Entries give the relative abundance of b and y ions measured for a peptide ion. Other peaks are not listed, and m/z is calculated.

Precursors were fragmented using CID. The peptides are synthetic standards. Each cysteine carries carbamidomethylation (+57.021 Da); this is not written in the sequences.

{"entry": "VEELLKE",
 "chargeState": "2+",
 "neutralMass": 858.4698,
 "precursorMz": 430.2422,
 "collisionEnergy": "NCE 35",
 "mz_values": [148.060, 229.118, 276.155, 356.716, 358.161, 380.708, 389.239, 471.245, 502.324, 584.329, 631.366, 712.424, 760.409],
 "intensity_values": [20, 50, 15, 7, 11, 3, 13, 10, 16, 34, 100, 30, 13],
 "ann": ["y1", "b2", "y2", "b6++", "b3", "y6++", "y3", "b4", "y4", "b5", "y5", "b6", "y6"]}

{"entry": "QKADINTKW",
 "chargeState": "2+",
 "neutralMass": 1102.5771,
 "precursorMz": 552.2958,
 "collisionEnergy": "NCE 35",
 "mz_values": [205.097, 443.225, 450.251, 847.431, 899.495],
 "intensity_values": [100, 100, 100, 100, 100],
 "ann": ["y1", "b4", "b8++", "y7", "b8"]}

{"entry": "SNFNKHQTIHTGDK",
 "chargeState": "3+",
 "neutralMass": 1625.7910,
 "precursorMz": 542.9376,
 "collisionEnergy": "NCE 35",
 "mz_values": [202.082, 262.140, 279.138, 296.148, 319.161, 335.680, 349.151, 364.677, 386.203, 420.209, 428.707, 450.233, 463.194, 479.230, 518.762, 535.773, 557.268, 582.810, 591.289, 604.302, 639.831, 654.826, 670.352, 683.337, 713.365, 728.347, 740.850, 770.387, 771.400, 856.406, 899.458, 957.454, 1036.517, 1070.538],
 "intensity_values": [15, 10, 5, 3, 8, 3, 5, 7, 3, 20, 18, 11, 10, 39, 31, 36, 23, 8, 2, 23, 34, 7, 15, 87, 85, 10, 100, 7, 25, 3, 7, 7, 5, 3],
 "ann": ["b2", "y2", "y5++", "b5++", "y3", "y6++", "b3", "b6++", "y7++", "y4", "b7++", "y8++", "b4", "b8++", "y9++", "b9++", "y5", "y10++", "b5", "b10++", "y11++", "b11++", "y6", "b12++", "y12++", "b6", "b13++", "y13++", "y7", "b7", "y8", "b8", "y9", "b9"]}

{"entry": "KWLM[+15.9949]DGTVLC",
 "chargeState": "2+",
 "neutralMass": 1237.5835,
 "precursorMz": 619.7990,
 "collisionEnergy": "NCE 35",
 "mz_values": [179.048, 292.133, 315.182, 391.201, 428.266, 474.236, 492.249, 530.778, 549.270, 575.301, 664.297, 690.328, 747.349, 811.332, 848.397, 924.417, 947.466, 1060.550],
 "intensity_values": [17, 53, 1, 8, 5, 3, 3, 12, 7, 12, 8, 7, 3, 7, 15, 4, 90, 100],
 "ann": ["y1", "y2", "b2", "y3", "b3", "b8++", "y4", "b9++", "y5", "b4", "y6", "b5", "b6", "y7", "b7", "y8", "b8", "b9"]}

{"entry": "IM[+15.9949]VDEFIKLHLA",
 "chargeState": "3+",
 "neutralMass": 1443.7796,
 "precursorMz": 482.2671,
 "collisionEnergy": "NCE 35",
 "mz_values": [203.139, 261.127, 291.192, 340.198, 347.734, 360.195, 421.268, 453.282, 475.222, 485.790, 543.303, 553.302, 581.377, 592.837, 604.265, 621.831, 666.355, 678.373, 694.461, 751.333, 841.529, 864.417],
 "intensity_values": [7, 18, 1, 3, 3, 5, 13, 25, 7, 3, 15, 2, 11, 100, 7, 75, 89, 4, 5, 10, 2, 3],
 "ann": ["y2", "b2", "y5++", "y3", "y6++", "b3", "y7++", "y4", "b4", "y8++", "y9++", "b9++", "y5", "y10++", "b5", "b10++", "y11++", "b11++", "y6", "b6", "y7", "b7"]}

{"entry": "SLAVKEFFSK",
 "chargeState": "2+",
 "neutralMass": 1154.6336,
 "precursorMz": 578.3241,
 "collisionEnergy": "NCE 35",
 "mz_values": [201.123, 234.145, 272.160, 371.229, 381.213, 393.213, 442.747, 478.266, 499.324, 528.282, 534.808, 628.366, 657.324, 775.435, 785.419, 884.488, 922.503, 955.525, 1009.535],
 "intensity_values": [19, 6, 27, 8, 7, 6, 7, 100, 1, 15, 12, 9, 34, 6, 60, 33, 11, 42, 7],
 "ann": ["b2", "y2", "b3", "b4", "y3", "y6++", "y7++", "y8++", "b5", "y4", "y9++", "b6", "y5", "b7", "y6", "y7", "b8", "y8", "b9"]}

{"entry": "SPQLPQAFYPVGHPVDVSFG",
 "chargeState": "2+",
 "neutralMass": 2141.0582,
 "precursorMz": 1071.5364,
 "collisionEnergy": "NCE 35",
 "mz_values": [409.208, 426.235, 507.256, 523.287, 524.235, 623.304, 637.314, 651.346, 710.848, 711.862, 720.356, 722.383, 746.367, 760.388, 809.922, 810.396, 857.415, 858.923, 867.436, 869.452, 914.437, 915.465, 916.970, 960.486, 979.494, 1013.505, 1028.020, 1032.515, 1034.020, 1110.558, 1228.636, 1273.621, 1285.658, 1420.690, 1422.716, 1491.727, 1618.838, 1619.785, 1716.838, 1829.922, 1832.933],
 "intensity_values": [8, 20, 4, 6, 4, 4, 6, 6, 12, 4, 32, 12, 4, 2, 8, 12, 10, 96, 24, 58, 34, 38, 34, 32, 96, 8, 36, 52, 58, 100, 16, 70, 6, 26, 20, 18, 4, 6, 90, 2, 2],
 "ann": ["y4", "b4", "y10++", "b5", "y5", "y6", "y12++", "b6", "y13++", "b13++", "y7", "b7", "y14++", "b14++", "b15++", "y15++", "y8", "y16++", "b16++", "b8", "y9", "y17++", "b17++", "b18++", "y18++", "y10", "y19++", "b9", "b19++", "y11", "b11", "y12", "b12", "y13", "b13", "y14", "b15", "y15", "y16", "y17", "b17"]}